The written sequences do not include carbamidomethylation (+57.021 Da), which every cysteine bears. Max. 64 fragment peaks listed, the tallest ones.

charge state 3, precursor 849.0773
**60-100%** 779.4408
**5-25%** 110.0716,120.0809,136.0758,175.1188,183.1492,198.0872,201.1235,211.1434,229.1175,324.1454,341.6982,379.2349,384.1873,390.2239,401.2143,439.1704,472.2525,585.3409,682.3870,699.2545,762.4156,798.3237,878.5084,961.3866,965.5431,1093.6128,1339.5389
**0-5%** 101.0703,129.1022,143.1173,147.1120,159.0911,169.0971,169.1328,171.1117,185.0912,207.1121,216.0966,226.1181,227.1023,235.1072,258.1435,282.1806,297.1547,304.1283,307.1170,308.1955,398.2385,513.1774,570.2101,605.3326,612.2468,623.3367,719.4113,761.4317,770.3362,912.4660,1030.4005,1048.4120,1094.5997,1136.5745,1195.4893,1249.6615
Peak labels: [(175.12, "y1 +R"), (401.21, "y3 +PE"), (472.25, "y4 +A"), (585.34, "y5 +L"), (682.39, "y6 +P"), (341.70, "y6++"), (779.44, "y7 +P"), (390.22, "y7++"), (878.51, "y8 +V"), (965.54, "y9 +S"), (324.15, "b2 +WH"), (439.17, "b3 +D"), (570.21, "b4 +M"), (699.25, "b5 +E"), (798.32, "b6 +V"), (961.39, "b7 +Y"), (1048.41, "b8 +S"), (1195.49, "b9 +F"), (1339.54, "b11 +SG"), (384.19, "y3-NH3"), (761.43, "y7-H2O"), (762.42, "y7-NH3"), (1030.40, "b8-H2O"), (143.12, "int(GL-CO)"), (169.10, "int(AP)"), (171.11, "int(GL)"), (183.15, "int(PL-CO)"), (198.09, "int(QS-H2O)"), (201.12, "int(EV-CO)"), (207.11, "int(SF-CO)"), (211.14, "int(PL)"), (216.10, "int(QS)"), (227.10, "int(PE)"), (229.12, "int(EV)"), (235.11, "int(SF)"), (258.14, "int(SGL)"), (282.18, "int(PLA)"), (308.20, "int(PPL)"), (379.23, "int(PPLA)"), (513.18, "int(HDME)"), (605.33, "int(PPLAPE)"), (101.07, "immonium Q"), (110.07, "immonium H"), (120.08, "immonium F"), (136.08, "immonium Y"), (159.09, "immonium W")]
Rank 1: WHDMEVYSFSGLQSVPPLAPER [secure, 99%]
Modifications: none
Molecular formula: C116H169N29O34S
Calculated monoisotopic mass: 2544.2107 Da
Matched intensity: 87%
Bonds covered: 17 of 21
Order not shown by the fragments: W1-H2, S10-G11, L12-Q13, P20-E21

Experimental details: Conditions of this sample: run type: standard. Fragment ions were generated by HCD. Origin: chemical peptide synthesis.